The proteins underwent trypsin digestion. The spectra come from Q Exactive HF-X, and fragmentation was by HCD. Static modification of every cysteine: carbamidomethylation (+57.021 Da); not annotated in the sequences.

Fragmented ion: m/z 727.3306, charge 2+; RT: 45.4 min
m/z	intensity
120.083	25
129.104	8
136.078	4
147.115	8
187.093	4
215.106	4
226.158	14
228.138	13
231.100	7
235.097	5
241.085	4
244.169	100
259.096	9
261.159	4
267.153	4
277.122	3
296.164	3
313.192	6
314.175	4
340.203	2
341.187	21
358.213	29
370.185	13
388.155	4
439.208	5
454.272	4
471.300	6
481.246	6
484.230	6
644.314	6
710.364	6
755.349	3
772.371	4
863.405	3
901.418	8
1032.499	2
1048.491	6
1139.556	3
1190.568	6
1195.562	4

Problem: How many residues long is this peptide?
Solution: Residues: 11.

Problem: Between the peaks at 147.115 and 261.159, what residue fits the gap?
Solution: They sit 114.044 apart, and that matches asparagine (N) (residue mass 114.043).

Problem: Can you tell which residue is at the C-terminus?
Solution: The residue is lysine (K).

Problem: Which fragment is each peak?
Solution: y1 +K (147.12) | y2 +N (261.16) | y4 +GY (481.25) | y5 +Y (644.31) | y6 +Q (772.37) | y7 +E (901.42) | y8 +F (1048.49) | y9 +F (1195.56) | b2 +EE (259.10) | y1-H2O (129.10) | y6-NH3 (755.35) | b2-H2O (241.09) | b3-H2O (388.16) | a2 (231.10) | immonium F (120.08) | immonium Y (136.08)

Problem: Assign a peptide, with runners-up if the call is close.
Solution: EEFFEQYGYNK [99%]

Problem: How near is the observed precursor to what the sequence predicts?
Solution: Error +18.5 ppm vs. calculated m/z 727.3172.

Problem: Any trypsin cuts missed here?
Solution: No missed cleavages.